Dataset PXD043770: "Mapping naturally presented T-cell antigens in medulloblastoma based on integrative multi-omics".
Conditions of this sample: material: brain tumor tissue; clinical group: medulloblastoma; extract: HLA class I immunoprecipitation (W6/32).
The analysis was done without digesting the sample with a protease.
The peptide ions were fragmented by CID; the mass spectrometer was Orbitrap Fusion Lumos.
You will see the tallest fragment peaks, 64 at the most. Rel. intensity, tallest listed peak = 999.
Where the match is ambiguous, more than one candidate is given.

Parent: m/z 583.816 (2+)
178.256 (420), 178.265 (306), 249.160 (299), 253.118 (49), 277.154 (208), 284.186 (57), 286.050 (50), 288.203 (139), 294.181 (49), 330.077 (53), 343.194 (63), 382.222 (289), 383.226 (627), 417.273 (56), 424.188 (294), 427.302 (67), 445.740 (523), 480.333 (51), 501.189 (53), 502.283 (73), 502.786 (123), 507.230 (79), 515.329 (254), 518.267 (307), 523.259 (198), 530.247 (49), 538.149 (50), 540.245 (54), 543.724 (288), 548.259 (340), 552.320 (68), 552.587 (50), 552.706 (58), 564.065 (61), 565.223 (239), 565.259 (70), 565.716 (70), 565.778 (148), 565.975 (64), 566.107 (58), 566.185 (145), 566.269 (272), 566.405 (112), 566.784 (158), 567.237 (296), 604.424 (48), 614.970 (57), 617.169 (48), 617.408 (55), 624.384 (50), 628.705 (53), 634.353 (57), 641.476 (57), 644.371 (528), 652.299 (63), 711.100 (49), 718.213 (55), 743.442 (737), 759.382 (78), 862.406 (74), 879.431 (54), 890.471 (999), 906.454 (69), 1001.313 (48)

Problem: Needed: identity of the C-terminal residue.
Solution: L/I = leucine or isoleucine.

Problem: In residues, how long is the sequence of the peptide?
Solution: 9 residues long.

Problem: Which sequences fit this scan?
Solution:
- YLM[Oxidation]VENIRL	very high

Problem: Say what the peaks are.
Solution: a2 249.160 | b2 277.154 | y2 288.203 | b3 424.188 | y7^2 445.740 | y8^2 502.283 | y4 515.329 | b8^2 518.267 | b4 523.259 | y5 644.371 | b5 652.299 | y6 743.442 | b7-NH3 862.406 | b7 879.431 | y7 890.471

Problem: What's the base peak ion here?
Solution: Ion: y7. m/z: 890.471. Corresponds to the last 7 residues (MVENIRL), charge 1+.

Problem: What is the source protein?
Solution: Striatin-interacting protein 2 (STRIP2, Q9ULQ0), residues 207 to 215.

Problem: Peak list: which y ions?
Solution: y2, y4, y5, y6, y7 and y8.

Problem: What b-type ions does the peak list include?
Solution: b2, b3, b4, b5, b7 and b8.